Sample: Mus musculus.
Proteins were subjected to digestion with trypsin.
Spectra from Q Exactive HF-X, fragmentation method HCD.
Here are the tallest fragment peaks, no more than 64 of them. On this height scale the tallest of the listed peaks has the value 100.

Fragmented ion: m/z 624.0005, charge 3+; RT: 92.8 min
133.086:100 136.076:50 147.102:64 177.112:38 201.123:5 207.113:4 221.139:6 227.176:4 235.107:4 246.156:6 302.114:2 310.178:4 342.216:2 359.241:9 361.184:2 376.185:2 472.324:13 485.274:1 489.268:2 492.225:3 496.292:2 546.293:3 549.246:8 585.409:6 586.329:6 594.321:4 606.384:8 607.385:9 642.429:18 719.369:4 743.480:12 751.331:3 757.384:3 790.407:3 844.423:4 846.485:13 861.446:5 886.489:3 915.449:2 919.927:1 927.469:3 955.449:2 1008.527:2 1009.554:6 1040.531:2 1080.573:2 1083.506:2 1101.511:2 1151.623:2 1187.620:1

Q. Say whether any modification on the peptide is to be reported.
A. The answer is no.

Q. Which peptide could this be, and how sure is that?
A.
1. VGLTNYAAAYCTGLLLAR (near certain, 99%)

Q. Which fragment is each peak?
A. 246.156: y2; 359.241: y3; 472.324: y4; 585.409: y5; 642.429: y6; 743.480: y7; 846.485: y8; 1009.554: y9; 1080.573: y10; 1151.623: y11; 485.274: b5; 719.369: b7; 790.407: b8; 861.446: b9; 342.216: y3-NH3; 844.423: b9-NH3; 136.076: immonium Y

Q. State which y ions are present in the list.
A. y2, y3, y4, y5, y6, y7, y8, y9, y10 and y11.

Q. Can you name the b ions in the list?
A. b5, b7, b8 and b9.

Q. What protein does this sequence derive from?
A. Large ribosomal subunit protein uL18 (Rpl5, P47962), residues 90 to 107.